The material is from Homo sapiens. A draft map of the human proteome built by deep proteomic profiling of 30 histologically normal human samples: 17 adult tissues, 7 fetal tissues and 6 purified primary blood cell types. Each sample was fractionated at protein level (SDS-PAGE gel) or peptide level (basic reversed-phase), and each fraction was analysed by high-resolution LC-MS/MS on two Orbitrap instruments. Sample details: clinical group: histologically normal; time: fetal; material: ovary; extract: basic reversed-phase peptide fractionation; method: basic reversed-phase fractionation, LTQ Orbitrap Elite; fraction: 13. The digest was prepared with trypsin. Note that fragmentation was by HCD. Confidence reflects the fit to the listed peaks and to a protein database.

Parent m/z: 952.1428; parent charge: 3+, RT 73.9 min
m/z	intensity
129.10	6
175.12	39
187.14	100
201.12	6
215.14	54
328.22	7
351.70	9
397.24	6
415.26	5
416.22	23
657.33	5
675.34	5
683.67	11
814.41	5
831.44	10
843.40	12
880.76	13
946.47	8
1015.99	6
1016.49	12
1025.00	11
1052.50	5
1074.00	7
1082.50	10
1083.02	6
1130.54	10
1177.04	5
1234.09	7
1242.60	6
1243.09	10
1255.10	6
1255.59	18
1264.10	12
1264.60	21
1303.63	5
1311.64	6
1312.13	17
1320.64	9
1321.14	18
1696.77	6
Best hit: TIISYIDEQFERYLHDESGLNRR [0.90]
Chemical formula: C125H192N36O41 | Calculated mass: 2853.4046 Da | Share of listed intensity explained: 84% | Protein's organism: Homo sapiens | Stretches of unproven order: T1-I2, Y5-I6, E8-H15, S18-R22
Fragment ions: y_1 = 175.12, y_6^2 = 351.70, y_7 = 831.44, y_7^2 = 416.22, y_8 = 946.47, y_16^2 = 1025.00, y_17^2 = 1082.50, y_20^2 = 1264.10, y_21^2 = 1320.64, y_21^3 = 880.76, b_2 = 215.14, b_3 = 328.22, b_4 = 415.26, y_7-17 = 814.41, y_16-18^2 = 1015.99, y_16-17^2 = 1016.49, y_17-17^2 = 1074.00, y_18-17^2 = 1130.54, y_20-18^2 = 1255.10, y_20-17^2 = 1255.59, y_21-18^2 = 1311.64, y_21-17^2 = 1312.13, b_4-18 = 397.24, a_2 = 187.14, internal IS = 201.12, y_20^2 M+1 = 1264.60, y_21^2 M+1 = 1321.14